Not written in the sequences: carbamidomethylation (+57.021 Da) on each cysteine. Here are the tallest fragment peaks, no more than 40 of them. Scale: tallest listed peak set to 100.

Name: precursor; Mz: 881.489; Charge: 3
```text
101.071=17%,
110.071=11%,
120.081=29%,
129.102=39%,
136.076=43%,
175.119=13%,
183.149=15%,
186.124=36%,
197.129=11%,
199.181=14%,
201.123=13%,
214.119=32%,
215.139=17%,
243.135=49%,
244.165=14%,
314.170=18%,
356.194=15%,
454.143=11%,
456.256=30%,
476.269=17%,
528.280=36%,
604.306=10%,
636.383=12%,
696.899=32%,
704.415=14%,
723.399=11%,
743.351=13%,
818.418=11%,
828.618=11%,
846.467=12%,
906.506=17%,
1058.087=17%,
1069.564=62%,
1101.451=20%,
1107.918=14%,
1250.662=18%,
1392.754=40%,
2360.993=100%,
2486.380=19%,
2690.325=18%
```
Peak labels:
244.165 y2 +PK
636.383 y5 +TYK
906.506 y8 +AQA
1069.564 y9 +Y
696.899 y12^2 +PLL
846.467 y15^2 +LAD
1058.087 y19^2
214.119 b2 +NV
528.280 b5 +DKA
476.269 b9^2
1250.662 b12 +LAD
129.102 y1-H2O
186.124 a2
101.071 immonium Q
136.076 immonium Y
First choice: NVDKAPVVQLADPLLYAQATYKPK 0.90
Calculated monoisotopic mass: 2641.4479 Da | Species: Drosophila melanogaster | Residues the ladder does not order: N1-V2, D3-A5, P6-Q9, L10-D12, P13-L15, A17-A19, T20-K22, P23-K24

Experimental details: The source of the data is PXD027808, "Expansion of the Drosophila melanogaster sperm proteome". Taxon: Drosophila melanogaster. Recorded for this sample: strain: w1118; material: sperm from seminal vesicles; time: 7 days old; medium: cornmeal medium. Enzymatic digestion was performed using trypsin. What were the spectra measured on? Q Exactive.